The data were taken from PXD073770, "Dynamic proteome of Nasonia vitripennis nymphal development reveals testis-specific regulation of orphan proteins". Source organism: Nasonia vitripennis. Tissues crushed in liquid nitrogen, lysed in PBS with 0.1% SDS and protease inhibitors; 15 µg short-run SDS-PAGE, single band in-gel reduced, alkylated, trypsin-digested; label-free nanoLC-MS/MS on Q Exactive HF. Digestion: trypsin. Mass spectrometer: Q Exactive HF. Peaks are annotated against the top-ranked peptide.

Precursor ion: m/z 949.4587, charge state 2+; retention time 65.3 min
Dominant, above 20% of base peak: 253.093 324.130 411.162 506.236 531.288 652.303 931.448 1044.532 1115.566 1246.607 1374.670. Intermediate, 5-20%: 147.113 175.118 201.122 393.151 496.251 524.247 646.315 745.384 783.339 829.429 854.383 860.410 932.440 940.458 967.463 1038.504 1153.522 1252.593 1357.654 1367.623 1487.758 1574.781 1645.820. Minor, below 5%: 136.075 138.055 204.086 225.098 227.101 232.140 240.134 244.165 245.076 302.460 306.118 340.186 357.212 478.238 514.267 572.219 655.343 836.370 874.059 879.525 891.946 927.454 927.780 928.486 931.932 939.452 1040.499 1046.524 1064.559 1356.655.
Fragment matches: y1 (175.118), SI internal (201.122), a2 (225.098), y2 (232.140), b2 (253.093), b3-H2O (306.118), b3 (324.130), b4-H2O (393.151), b4 (411.162), a5 (496.251), b5-H2O (506.236), y5-NH3 (514.267), b5 (524.247), y5 (531.288), y6 (646.315), b6 (652.303), y7 (745.384), b7 (783.339), b8-H2O (836.370), b8 (854.383), y8 (860.410), y17²⁺ (891.946), y9 (931.448), prec-H2O²⁺ (940.458), b9 (967.463), b10 (1038.504), y10 (1044.532), y11 (1115.566), b11 (1153.522), y12 (1246.607), b12 (1252.593), y13-H2O (1356.655), b13 (1367.623), y13 (1374.670), y14 (1487.758), y15 (1574.781), y16 (1645.820)
Putative peptide: DHASIQMALADVDPTTGR
Confidence: 99%
Formula: C78H128N24O29S; Calculated mass: 1896.9000 Da; Matched intensity: 85%; Backbone bonds with an ion: 15 of 17; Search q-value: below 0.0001; Protein: Small ribosomal subunit protein eS21 (A0A7M7IPR2); Protein's organism: Nasonia vitripennis; Precursor neutral mass: 1896.903 Da; Residues whose order the peaks leave open: P14-T16